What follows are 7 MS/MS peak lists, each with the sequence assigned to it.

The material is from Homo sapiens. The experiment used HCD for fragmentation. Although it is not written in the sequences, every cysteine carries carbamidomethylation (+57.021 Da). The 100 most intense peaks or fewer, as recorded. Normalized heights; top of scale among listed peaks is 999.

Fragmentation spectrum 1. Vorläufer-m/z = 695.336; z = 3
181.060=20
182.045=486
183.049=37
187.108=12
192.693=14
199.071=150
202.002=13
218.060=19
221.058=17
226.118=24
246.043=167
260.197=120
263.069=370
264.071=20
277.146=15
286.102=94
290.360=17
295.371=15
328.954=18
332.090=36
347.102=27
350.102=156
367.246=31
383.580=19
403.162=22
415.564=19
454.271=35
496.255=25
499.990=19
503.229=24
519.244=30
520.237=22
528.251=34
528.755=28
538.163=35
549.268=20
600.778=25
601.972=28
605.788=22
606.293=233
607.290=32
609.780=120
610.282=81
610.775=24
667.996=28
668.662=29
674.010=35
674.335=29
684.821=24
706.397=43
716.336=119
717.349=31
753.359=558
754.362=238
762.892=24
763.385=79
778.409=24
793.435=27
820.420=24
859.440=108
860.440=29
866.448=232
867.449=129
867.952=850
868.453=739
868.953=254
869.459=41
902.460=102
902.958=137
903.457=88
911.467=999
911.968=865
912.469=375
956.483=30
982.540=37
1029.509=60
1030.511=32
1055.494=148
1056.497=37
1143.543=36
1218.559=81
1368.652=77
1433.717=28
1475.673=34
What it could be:
1. DM(+15.99)SPLRPQNYLFGCELK | 0.99
Mods: oxidation on M2
Calculated mass: 2082.9867 Da
Explained intensity: 83%
Backbone bonds with an ion: 11 of 16
Protein match: Nucleophosmin (NPM1, P06748)
Observed mass: 2082.986 Da
Order not fixed by the main ion series: D1-M2, P4-L5, P7-Q8, C14-E15, L16-K17
Assigned peaks: {"260.197": "y2", "549.268": "y4", "606.293": "y5", "753.359": "y6", "866.448": "y7", "1029.509": "y8", "1143.543": "y9", "1368.652": "y11", "762.892": "y12^2+", "867.952": "y14^2+", "911.467": "y15^2+", "263.069": "b2", "350.102": "b3", "716.336": "b6", "1055.494": "b9", "528.251": "b9^2+", "1218.559": "b10", "609.780": "b10^2+", "859.440": "y14-NH3^2+", "902.460": "y15-H2O^2+", "902.958": "y15-NH3^2+", "199.071": "b2-CH4SO", "286.102": "b3-CH4SO", "332.090": "b3-H2O", "519.244": "b9-H2O^2+", "600.778": "b10-H2O^2+", "218.060": "internal GC", "226.118": "internal PQ", "347.102": "internal GCE", "367.246": "internal PLR", "403.162": "internal CEL", "706.397": "internal PLRPQN", "264.071": "b2 isotope", "528.755": "b9^2+ isotope", "610.282": "b10^2+ isotope", "754.362": "y6 isotope", "867.449": "y7 isotope", "868.453": "y14^2+ isotope", "868.953": "y14^2+ 2nd isotope", "869.459": "y14^2+ 3rd isotope", "903.457": "y15-NH3^2+ isotope", "911.968": "y15^2+ isotope", "912.469": "y15^2+ 2nd isotope", "1030.511": "y8 isotope", "1056.497": "b9 isotope"}

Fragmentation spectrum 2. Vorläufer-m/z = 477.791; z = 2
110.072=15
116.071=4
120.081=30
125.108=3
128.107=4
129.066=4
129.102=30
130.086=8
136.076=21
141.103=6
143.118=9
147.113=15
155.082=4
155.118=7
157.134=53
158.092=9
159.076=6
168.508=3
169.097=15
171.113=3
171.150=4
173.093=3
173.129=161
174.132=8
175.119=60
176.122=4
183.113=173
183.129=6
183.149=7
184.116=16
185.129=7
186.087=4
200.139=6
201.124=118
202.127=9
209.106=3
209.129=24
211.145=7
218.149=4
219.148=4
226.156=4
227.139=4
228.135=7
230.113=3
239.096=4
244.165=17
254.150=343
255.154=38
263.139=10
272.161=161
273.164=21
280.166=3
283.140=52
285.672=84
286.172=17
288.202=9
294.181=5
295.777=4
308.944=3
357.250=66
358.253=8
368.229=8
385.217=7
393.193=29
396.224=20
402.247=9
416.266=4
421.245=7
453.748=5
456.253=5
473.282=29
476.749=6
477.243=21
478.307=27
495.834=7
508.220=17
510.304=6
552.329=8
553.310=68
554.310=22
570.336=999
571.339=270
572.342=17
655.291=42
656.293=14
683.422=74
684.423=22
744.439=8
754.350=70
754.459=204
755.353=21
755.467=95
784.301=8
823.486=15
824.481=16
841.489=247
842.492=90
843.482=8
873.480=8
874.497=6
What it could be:
1. ISAIPANIR | 0.99
Mods: none
Calculated mass: 953.5658 Da
Explained intensity: 85%
Backbone bonds with an ion: 8 of 8
Protein match: Glycylpeptide N-tetradecanoyltransferase 2 (NMT2, O60551)
Observed mass: 953.567 Da
Order not fixed by the main ion series: none
Assigned peaks: {"175.119": "y1", "288.202": "y2", "402.247": "y3", "473.282": "y4", "570.336": "y5", "285.672": "y5^2+", "683.422": "y6", "754.459": "y7", "841.489": "y8", "421.245": "y8^2+", "201.124": "b2", "272.161": "b3", "158.092": "y1-NH3", "385.217": "y3-NH3", "456.253": "y4-NH3", "553.310": "y5-NH3", "823.486": "y8-H2O", "183.113": "b2-H2O", "254.150": "b3-H2O", "173.129": "a2", "244.165": "a3", "141.103": "internal PA-CO", "157.134": "internal AI-CO", "159.076": "internal SA", "169.097": "internal PA", "183.149": "internal IP-CO", "185.129": "internal AI", "186.087": "internal AN", "200.139": "internal NI-CO", "211.145": "internal IP", "228.135": "internal NI", "283.140": "internal PAN", "396.224": "internal IPAN", "174.132": "a2 isotope", "176.122": "y1 isotope", "184.116": "b2-H2O isotope", "202.127": "b2 isotope", "255.154": "b3-H2O isotope", "273.164": "b3 isotope", "286.172": "y5^2+ isotope", "554.310": "y5-NH3 isotope", "571.339": "y5 isotope", "572.342": "y5 2nd isotope", "684.423": "y6 isotope", "755.467": "y7 isotope", "842.492": "y8 isotope"}

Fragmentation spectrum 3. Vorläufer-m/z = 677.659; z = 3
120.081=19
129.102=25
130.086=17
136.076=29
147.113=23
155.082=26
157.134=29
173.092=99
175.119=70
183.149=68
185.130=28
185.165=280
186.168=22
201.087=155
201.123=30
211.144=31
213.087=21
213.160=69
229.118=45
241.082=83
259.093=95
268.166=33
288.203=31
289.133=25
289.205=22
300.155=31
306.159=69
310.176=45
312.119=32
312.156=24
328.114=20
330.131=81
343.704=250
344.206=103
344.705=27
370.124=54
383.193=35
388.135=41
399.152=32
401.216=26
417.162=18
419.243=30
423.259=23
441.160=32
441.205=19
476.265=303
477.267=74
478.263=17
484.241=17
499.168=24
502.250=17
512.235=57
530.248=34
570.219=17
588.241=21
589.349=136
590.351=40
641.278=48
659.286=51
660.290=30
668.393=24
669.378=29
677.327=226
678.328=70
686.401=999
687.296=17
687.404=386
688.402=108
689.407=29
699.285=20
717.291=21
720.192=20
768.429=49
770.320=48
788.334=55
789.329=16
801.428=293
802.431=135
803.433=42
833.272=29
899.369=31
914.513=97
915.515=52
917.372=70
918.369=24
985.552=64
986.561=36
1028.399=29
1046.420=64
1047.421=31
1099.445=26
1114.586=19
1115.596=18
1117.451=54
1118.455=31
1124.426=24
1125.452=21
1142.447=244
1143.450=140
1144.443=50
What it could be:
1. AEESLEEEEALDPLGIMR | 0.99
Mods: none
Calculated mass: 2029.9514 Da
Explained intensity: 74%
Backbone bonds with an ion: 16 of 17
Protein match: HCLS1-binding protein 3 (HS1BP3, Q53T59)
Observed mass: 2029.955 Da
Order not fixed by the main ion series: A1-E2
Assigned peaks: {"175.119": "y1", "306.159": "y2", "419.243": "y3", "476.265": "y4", "589.349": "y5", "686.401": "y6", "343.704": "y6^2+", "801.428": "y7", "401.216": "y7^2+", "914.513": "y8", "985.552": "y9", "1114.586": "y10", "201.087": "b2", "330.131": "b3", "417.162": "b4", "530.248": "b5", "659.286": "b6", "788.334": "b7", "917.372": "b8", "1046.420": "b9", "1117.451": "b10", "289.133": "y2-NH3", "669.378": "y6-NH3", "312.119": "b3-H2O", "399.152": "b4-H2O", "512.235": "b5-H2O", "641.278": "b6-H2O", "770.320": "b7-H2O", "899.369": "b8-H2O", "1028.399": "b9-H2O", "1099.445": "b10-H2O", "173.092": "a2", "502.250": "a5", "157.134": "internal AL-CO", "183.149": "internal PL-CO", "185.130": "internal AL", "201.123": "internal SL", "211.144": "internal PL", "213.087": "internal DP", "229.118": "internal LD", "241.082": "internal EE-H2O", "259.093": "internal EE", "268.166": "internal PLG", "300.155": "internal ALD", "370.124": "internal EEE-H2O", "383.193": "internal DPLG", "388.135": "internal EEE", "344.206": "y6^2+ isotope", "344.705": "y6^2+ 2nd isotope", "477.267": "y4 isotope", "590.351": "y5 isotope", "660.290": "b6 isotope", "687.404": "y6 isotope", "688.402": "y6 2nd isotope", "689.407": "y6 3rd isotope", "802.431": "y7 isotope", "803.433": "y7 2nd isotope", "915.515": "y8 isotope", "918.369": "b8 isotope", "986.561": "y9 isotope", "1047.421": "b9 isotope", "1115.596": "y10 isotope", "1118.455": "b10 isotope"}

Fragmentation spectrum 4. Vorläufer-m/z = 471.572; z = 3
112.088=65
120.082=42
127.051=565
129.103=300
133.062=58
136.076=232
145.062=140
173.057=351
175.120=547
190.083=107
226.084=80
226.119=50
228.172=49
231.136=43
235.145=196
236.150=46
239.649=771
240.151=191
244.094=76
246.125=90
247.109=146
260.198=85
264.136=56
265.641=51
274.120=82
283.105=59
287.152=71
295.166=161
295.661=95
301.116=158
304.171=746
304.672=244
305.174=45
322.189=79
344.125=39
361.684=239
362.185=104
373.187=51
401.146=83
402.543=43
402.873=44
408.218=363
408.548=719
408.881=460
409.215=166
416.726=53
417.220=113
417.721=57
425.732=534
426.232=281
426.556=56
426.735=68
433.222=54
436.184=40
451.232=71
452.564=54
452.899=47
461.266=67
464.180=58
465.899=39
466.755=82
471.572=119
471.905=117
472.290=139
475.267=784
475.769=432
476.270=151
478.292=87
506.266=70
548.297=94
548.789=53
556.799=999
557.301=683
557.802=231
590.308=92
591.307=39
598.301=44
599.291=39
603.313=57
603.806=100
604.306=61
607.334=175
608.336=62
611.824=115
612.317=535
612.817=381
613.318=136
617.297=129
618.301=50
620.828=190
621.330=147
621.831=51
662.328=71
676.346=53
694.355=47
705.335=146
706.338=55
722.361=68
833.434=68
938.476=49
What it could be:
1. GDQYVKDEFRR | 0.99
Mods: none
Calculated mass: 1411.6844 Da
Explained intensity: 70%
Backbone bonds with an ion: 9 of 10
Protein match: Succinate dehydrogenase assembly factor 3, mitochondrial (SDHAF3, Q9NRP4)
Observed mass: 1411.694 Da
Order not fixed by the main ion series: F9-R10
Assigned peaks: {"175.120": "y1", "478.292": "y3", "239.649": "y3^2+", "607.334": "y4", "304.171": "y4^2+", "722.361": "y5", "361.684": "y5^2+", "425.732": "y6^2+", "475.267": "y7^2+", "556.799": "y8^2+", "620.828": "y9^2+", "452.564": "y10^3+", "173.057": "b2", "301.116": "b3", "464.180": "b4", "461.266": "y3-NH3", "231.136": "y3-NH3^2+", "590.308": "y4-NH3", "295.166": "y4-H2O^2+", "295.661": "y4-NH3^2+", "705.335": "y5-NH3", "833.434": "y6-NH3", "416.726": "y6-H2O^2+", "417.220": "y6-NH3^2+", "466.755": "y7-NH3^2+", "611.824": "y9-H2O^2+", "612.317": "y9-NH3^2+", "283.105": "b3-H2O", "145.062": "a2", "436.184": "a4", "465.899": "precursor-NH3^3+", "471.572": "precursor^3+", "228.172": "internal VK", "244.094": "internal DQ", "433.222": "internal EFR", "506.266": "internal YVKD", "112.088": "immonium R-NH3", "120.082": "immonium F", "136.076": "immonium Y", "240.151": "y3^2+ isotope", "304.672": "y4^2+ isotope", "305.174": "y4^2+ 2nd isotope", "362.185": "y5^2+ isotope", "417.721": "y6-NH3^2+ isotope", "426.232": "y6^2+ isotope", "426.735": "y6^2+ 2nd isotope", "452.899": "y10^3+ isotope", "471.905": "precursor^3+ isotope", "475.769": "y7^2+ isotope", "476.270": "y7^2+ 2nd isotope", "557.301": "y8^2+ isotope", "557.802": "y8^2+ 2nd isotope", "591.307": "y4-NH3 isotope", "608.336": "y4 isotope", "612.817": "y9-NH3^2+ isotope", "613.318": "y9-NH3^2+ 2nd isotope", "621.330": "y9^2+ isotope", "621.831": "y9^2+ 2nd isotope", "706.338": "y5-NH3 isotope"}

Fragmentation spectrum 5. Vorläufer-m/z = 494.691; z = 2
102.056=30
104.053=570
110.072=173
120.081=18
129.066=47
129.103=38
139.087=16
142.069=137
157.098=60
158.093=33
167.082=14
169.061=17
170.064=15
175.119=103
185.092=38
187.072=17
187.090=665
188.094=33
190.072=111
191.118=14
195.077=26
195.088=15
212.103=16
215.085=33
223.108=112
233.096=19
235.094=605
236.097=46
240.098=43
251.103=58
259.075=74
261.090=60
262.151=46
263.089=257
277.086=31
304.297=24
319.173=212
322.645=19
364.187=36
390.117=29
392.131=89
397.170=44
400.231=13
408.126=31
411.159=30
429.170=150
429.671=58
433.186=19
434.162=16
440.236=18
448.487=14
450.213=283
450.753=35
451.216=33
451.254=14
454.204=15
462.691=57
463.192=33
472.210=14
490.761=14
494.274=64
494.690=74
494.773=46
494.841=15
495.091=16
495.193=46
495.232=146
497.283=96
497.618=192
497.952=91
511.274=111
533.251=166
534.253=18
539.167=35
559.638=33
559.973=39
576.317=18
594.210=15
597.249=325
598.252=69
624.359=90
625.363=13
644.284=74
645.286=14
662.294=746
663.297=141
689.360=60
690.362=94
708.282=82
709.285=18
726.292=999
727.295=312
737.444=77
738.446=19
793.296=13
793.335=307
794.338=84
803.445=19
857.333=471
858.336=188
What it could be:
1. MMEM(+15.99)MGSR | 0.99
Mods: oxidation on M4
Calculated mass: 987.3646 Da
Explained intensity: 67%
Backbone bonds with an ion: 7 of 7
Protein match: Cyclic AMP-responsive element-binding protein 5 (CREB5, Q02930)
Observed mass: 987.367 Da
Order not fixed by the main ion series: none
Assigned peaks: {"175.119": "y1", "262.151": "y2", "319.173": "y3", "450.213": "y4", "597.249": "y5", "726.292": "y6", "857.333": "y7", "429.170": "y7^2+", "263.089": "b2", "392.131": "b3", "539.167": "b4", "158.093": "y1-NH3", "433.186": "y4-NH3", "533.251": "y5-CH4SO", "662.294": "y6-CH4SO", "708.282": "y6-H2O", "793.335": "y7-CH4SO", "397.170": "y7-CH4SO^2+", "235.094": "a2", "462.691": "precursor-CH4SO^2+", "494.690": "precursor^2+", "233.096": "internal ME-CO", "259.075": "internal EM(+15.99)-H2O", "261.090": "internal ME", "277.086": "internal EM(+15.99)", "390.117": "internal MEM(+15.99)-H2O", "408.126": "internal MEM(+15.99)", "102.056": "immonium E", "104.053": "immonium M", "236.097": "a2 isotope", "429.671": "y7^2+ isotope", "451.216": "y4 isotope", "463.192": "precursor-CH4SO^2+ isotope", "534.253": "y5-CH4SO isotope", "598.252": "y5 isotope", "663.297": "y6-CH4SO isotope", "709.285": "y6-H2O isotope", "727.295": "y6 isotope", "794.338": "y7-CH4SO isotope", "858.336": "y7 isotope"}

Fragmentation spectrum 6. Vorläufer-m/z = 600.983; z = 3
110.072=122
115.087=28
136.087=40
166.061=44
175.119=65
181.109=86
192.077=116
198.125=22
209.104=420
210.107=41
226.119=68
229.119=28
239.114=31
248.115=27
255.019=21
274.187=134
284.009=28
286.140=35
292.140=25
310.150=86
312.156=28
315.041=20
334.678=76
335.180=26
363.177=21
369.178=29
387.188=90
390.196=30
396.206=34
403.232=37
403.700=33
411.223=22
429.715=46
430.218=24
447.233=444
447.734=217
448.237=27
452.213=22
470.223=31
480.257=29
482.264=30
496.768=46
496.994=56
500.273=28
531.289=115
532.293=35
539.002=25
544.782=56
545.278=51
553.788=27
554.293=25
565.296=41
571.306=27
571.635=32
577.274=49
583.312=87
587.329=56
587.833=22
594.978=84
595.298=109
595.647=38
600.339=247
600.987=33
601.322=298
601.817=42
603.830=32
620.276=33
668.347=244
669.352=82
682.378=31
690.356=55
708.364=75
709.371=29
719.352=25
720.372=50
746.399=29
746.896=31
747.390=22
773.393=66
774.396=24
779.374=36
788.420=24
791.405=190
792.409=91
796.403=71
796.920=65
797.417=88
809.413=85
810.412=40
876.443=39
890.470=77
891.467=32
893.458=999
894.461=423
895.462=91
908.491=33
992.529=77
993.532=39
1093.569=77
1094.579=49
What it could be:
1. AHTGLDLTVPQHQEVR | 0.99
Mods: none
Calculated mass: 1799.9278 Da
Explained intensity: 74%
Backbone bonds with an ion: 13 of 15
Protein match: HCLS1-binding protein 3 (HS1BP3, Q53T59)
Observed mass: 1799.927 Da
Order not fixed by the main ion series: A1-H2, G4-L5
Assigned peaks: {"175.119": "y1", "274.187": "y2", "403.232": "y3", "531.289": "y4", "668.347": "y5", "334.678": "y5^2+", "796.403": "y6", "893.458": "y7", "447.233": "y7^2+", "992.529": "y8", "496.768": "y8^2+", "1093.569": "y9", "603.830": "y10^2+", "746.399": "y13^2+", "796.920": "y14^2+", "209.104": "b2", "310.150": "b3", "480.257": "b5", "708.364": "b7", "809.413": "b8", "908.491": "b9", "779.374": "y6-NH3", "390.196": "y6-NH3^2+", "876.443": "y7-NH3", "788.420": "y14-NH3^2+", "292.140": "b3-H2O", "577.274": "b6-H2O", "690.356": "b7-H2O", "791.405": "b8-H2O", "396.206": "b8-H2O^2+", "890.470": "b9-H2O", "181.109": "a2", "594.978": "precursor-H2O^3+", "600.987": "precursor^3+", "198.125": "internal PQ-CO", "226.119": "internal PQ", "229.119": "internal LD", "239.114": "internal HT", "286.140": "internal GLD", "363.177": "internal PQH", "387.188": "internal TGLD", "620.276": "internal PQHQE", "719.352": "internal PQHQEV", "110.072": "immonium H", "210.107": "b2 isotope", "335.180": "y5^2+ isotope", "447.734": "y7^2+ isotope", "448.237": "y7^2+ 2nd isotope", "532.293": "y4 isotope", "669.352": "y5 isotope", "709.371": "b7 isotope", "746.896": "y13^2+ isotope", "792.409": "b8-H2O isotope", "797.417": "y14^2+ isotope", "810.412": "b8 isotope", "891.467": "b9-H2O isotope", "894.461": "y7 isotope", "895.462": "y7 2nd isotope", "993.532": "y8 isotope", "1094.579": "y9 isotope"}

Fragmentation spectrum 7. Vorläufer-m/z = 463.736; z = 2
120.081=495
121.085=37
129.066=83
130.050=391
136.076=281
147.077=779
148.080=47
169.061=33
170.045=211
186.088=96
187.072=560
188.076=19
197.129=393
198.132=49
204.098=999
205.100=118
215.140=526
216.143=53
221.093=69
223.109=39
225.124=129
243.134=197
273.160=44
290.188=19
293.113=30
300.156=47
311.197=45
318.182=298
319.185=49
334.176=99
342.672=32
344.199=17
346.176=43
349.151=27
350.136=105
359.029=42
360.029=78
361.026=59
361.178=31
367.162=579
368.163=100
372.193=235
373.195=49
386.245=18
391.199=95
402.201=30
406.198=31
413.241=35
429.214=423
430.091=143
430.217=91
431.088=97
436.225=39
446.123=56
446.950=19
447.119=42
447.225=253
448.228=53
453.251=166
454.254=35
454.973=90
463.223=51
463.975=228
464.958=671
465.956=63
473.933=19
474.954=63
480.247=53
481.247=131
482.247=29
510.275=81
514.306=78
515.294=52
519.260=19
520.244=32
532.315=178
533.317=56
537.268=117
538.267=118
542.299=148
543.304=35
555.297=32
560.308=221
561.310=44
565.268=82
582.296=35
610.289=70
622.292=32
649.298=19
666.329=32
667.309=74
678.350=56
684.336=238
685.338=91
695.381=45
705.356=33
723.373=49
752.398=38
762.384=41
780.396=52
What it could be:
1. EIFGLYGQ | 0.99
Mods: none
Calculated mass: 925.4545 Da
Explained intensity: 70%
Backbone bonds with an ion: 6 of 7
Protein match: Small COPII coat GTPase SAR1A (SAR1A, Q9NR31)
Observed mass: 925.457 Da
Order not fixed by the main ion series: E1-I2
Assigned peaks: {"147.077": "y1", "204.098": "y2", "367.162": "y3", "480.247": "y4", "537.268": "y5", "684.336": "y6", "243.134": "b2", "447.225": "b4", "560.308": "b5", "723.373": "b6", "780.396": "b7", "129.066": "y1-H2O", "130.050": "y1-NH3", "186.088": "y2-H2O", "187.072": "y2-NH3", "349.151": "y3-H2O", "350.136": "y3-NH3", "520.244": "y5-NH3", "667.309": "y6-NH3", "225.124": "b2-H2O", "372.193": "b3-H2O", "429.214": "b4-H2O", "542.299": "b5-H2O", "705.356": "b6-H2O", "762.384": "b7-H2O", "215.140": "a2", "532.315": "a5", "695.381": "a6", "752.398": "a7", "221.093": "internal YG", "318.182": "internal IFG", "334.176": "internal GLY", "391.199": "internal GLYG", "481.247": "internal FGLY", "120.081": "immonium F", "136.076": "immonium Y", "121.085": "immonium F isotope", "148.080": "y1 isotope", "188.076": "y2-NH3 isotope", "205.100": "y2 isotope", "216.143": "a2 isotope", "319.185": "internal IFG isotope", "368.163": "y3 isotope", "373.195": "b3-H2O isotope", "430.217": "b4-H2O isotope", "448.228": "b4 isotope", "482.247": "internal FGLY isotope", "533.317": "a5 isotope", "543.304": "b5-H2O isotope", "561.310": "b5 isotope", "685.338": "y6 isotope"}